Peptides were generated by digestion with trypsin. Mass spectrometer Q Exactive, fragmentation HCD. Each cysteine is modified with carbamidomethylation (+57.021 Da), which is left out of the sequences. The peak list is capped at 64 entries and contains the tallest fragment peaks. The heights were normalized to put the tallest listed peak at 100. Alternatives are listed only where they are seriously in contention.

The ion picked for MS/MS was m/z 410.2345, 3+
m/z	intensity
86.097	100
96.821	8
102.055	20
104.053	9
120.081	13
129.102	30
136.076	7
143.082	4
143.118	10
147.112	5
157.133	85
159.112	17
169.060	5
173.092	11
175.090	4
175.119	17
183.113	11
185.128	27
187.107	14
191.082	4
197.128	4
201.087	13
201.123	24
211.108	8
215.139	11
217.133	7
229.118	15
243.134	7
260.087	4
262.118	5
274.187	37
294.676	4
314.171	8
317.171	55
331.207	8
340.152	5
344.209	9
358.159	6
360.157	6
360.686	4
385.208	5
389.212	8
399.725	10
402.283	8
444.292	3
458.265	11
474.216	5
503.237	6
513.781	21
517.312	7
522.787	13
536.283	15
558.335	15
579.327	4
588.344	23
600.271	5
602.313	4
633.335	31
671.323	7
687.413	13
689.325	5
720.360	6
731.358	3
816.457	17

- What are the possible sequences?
  ALEVEVADKVR
Match probability: 0.99
Alternatives: none close

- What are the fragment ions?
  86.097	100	immonium L/I
96.821	8	n/a
102.055	20	immonium E
104.053	9	n/a
120.081	13	n/a
129.102	30	n/a
136.076	7	n/a
143.082	4	n/a
143.118	10	n/a
147.112	5	n/a
157.133	85	a2
159.112	17	n/a
169.060	5	n/a
173.092	11	n/a
175.090	4	n/a
175.119	17	y1
183.113	11	n/a
185.128	27	b2
187.107	14	n/a
191.082	4	n/a
197.128	4	n/a
201.087	13	n/a
201.123	24	internal EV-CO
211.108	8	internal EV-H2O
215.139	11	internal LE-CO
217.133	7	n/a
229.118	15	internal EV
243.134	7	internal LE
260.087	4	n/a
262.118	5	n/a
274.187	37	y2
294.676	4	y5++
314.171	8	b3
317.171	55	n/a
331.207	8	n/a
340.152	5	internal EVE-H2O
344.209	9	y6++
358.159	6	internal EVE
360.157	6	n/a
360.686	4	n/a
385.208	5	n/a
389.212	8	n/a
399.725	10	y7-H2O++
402.283	8	y3
444.292	3	n/a
458.265	11	y8++
474.216	5	n/a
503.237	6	n/a
513.781	21	y9-H2O++
517.312	7	y4
522.787	13	y9++
536.283	15	n/a
558.335	15	n/a
579.327	4	y10++
588.344	23	y5
600.271	5	n/a
602.313	4	n/a
633.335	31	n/a
671.323	7	n/a
687.413	13	y6
689.325	5	n/a
720.360	6	n/a
731.358	3	n/a
816.457	17	y7